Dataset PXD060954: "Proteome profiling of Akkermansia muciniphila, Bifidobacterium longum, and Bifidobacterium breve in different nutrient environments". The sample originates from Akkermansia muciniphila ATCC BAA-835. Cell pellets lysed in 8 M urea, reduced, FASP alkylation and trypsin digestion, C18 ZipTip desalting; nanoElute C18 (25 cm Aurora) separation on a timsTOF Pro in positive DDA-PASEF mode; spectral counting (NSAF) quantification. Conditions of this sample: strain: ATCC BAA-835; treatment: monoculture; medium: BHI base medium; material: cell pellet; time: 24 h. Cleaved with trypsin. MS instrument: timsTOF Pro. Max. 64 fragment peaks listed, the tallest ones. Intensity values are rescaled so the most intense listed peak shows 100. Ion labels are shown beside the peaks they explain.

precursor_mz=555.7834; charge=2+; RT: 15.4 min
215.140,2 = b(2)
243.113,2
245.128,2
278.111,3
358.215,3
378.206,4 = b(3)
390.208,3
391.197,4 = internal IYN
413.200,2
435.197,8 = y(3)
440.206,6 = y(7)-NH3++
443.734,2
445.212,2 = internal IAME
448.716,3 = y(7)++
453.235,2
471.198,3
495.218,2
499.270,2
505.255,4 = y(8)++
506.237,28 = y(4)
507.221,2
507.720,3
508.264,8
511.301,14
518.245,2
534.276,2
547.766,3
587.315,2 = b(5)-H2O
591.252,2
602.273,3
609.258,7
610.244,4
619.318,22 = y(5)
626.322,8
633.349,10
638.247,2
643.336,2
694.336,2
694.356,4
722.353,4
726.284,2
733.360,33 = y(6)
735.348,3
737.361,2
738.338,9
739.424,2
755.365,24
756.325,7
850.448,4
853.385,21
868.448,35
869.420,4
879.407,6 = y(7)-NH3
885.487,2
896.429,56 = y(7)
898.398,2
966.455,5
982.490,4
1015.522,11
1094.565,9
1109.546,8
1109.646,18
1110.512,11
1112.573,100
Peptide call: TIYNIAMER
Reliability: 0.99
Chemical formula: C48H79N13O15S; Monoisotopic mass: 1109.5539 Da; Precursor mass error: -1.5 ppm; Matched intensity: 32%; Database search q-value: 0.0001; Taxon: Akkermansia muciniphila; Measured neutral mass: 1109.552 Da